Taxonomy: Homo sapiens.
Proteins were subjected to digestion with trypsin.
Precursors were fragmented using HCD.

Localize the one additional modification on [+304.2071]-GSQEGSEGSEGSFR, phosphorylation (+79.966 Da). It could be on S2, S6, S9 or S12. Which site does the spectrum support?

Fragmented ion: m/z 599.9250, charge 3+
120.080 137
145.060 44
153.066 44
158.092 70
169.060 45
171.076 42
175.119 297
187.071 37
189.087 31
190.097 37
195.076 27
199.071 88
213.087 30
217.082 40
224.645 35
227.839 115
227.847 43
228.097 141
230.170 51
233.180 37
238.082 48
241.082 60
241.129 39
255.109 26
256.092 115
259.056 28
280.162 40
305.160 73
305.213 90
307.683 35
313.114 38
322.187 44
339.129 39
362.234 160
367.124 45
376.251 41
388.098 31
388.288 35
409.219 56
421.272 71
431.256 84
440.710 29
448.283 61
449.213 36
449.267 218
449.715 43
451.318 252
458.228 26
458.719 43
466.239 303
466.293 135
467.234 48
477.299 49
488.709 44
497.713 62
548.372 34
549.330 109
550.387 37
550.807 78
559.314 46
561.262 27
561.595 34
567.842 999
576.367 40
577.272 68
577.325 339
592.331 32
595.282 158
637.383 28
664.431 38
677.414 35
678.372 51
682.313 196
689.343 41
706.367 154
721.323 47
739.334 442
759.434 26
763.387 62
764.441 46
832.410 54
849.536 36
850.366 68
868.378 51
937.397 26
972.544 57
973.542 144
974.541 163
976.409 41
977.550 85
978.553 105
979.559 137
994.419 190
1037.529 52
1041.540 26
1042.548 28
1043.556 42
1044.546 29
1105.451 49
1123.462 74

The modification lies on S6, hence [+304.2071]-GSQEGS[+79.9663]EGSEGSFR. S6, not S9, is consistent with y6 at 682.313, y7 at 739.334 and y8 at 868.378. Supporting ion data: b2 at 449.267, b3 at 577.325 and b4 at 706.367. Fit: S6, not S2. Putting the modification on S6 matches y4 at 466.239, y6 at 682.313 and y7 at 739.334; putting it on S12 does not.

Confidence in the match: 0.99
Fragment matches: 739.334 [y7], 577.325 [b3], 466.239 [y4], 175.119 [y1], 449.267 [b2], 682.313 [y6], 994.419 [y10-H3PO4], 362.234 [b1], 595.282 [y5], 706.367 [b4], 120.080 [imm. F], 549.330 [a3], 305.213 [tag ion], 199.071 [SE-H2O internal], 431.256 [b2-H2O], 1123.462 [y11-H3PO4], 305.160 [y2-NH3], 421.272 [a2], 158.092 [y1-NH3], 577.272 [y5-H2O], 850.366 [y8-H2O], 497.713 [y10-H3PO4^2+], 763.387 [b5], 409.219 [y3], 832.410 [b6-H3PO4], 678.372 [a4], 868.378 [y8], 721.323 [y7-H2O], 559.314 [b3-H2O], 169.060 [EG-H2O internal], 145.060 [GS internal], 322.187 [y2], 689.343 [b4-NH3], 217.082 [SE internal], 187.071 [EG internal], 449.213 [y4-NH3], 189.087 [SE-CO internal], 937.397 [y9-H3PO4]